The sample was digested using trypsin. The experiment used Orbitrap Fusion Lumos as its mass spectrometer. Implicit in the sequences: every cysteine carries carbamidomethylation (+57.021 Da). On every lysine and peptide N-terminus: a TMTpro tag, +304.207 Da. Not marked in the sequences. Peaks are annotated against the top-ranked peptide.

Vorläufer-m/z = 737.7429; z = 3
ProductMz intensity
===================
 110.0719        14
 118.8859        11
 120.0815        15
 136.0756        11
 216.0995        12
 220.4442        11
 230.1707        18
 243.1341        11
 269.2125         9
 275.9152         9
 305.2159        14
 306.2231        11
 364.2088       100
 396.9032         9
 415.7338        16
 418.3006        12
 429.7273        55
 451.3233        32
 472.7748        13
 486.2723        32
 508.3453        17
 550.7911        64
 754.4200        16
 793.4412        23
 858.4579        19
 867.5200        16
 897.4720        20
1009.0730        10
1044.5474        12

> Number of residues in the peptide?
Its length is 14 residues.

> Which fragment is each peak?
y1 +K: 451.3233
y4 +SSE: 754.4200
y5 +L: 867.5200
y13++: 897.4720
b1 +L: 418.3006
b4++ +HGD: 364.2088
b5 +M: 858.4579
b5++: 429.7273
b6++ +L: 486.2723
b7++ +E: 550.7911
int. LE: 243.1341
immonium H: 110.0719
tag ion: 305.2159

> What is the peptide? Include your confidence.
LHGDMLEMILSSEK [confident]

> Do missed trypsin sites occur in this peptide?
Zero missed sites.

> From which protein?
Serine/threonine-protein kinase D1 (Prkd1, Q62101), residues 668 to 681 (shared; other genes: 2).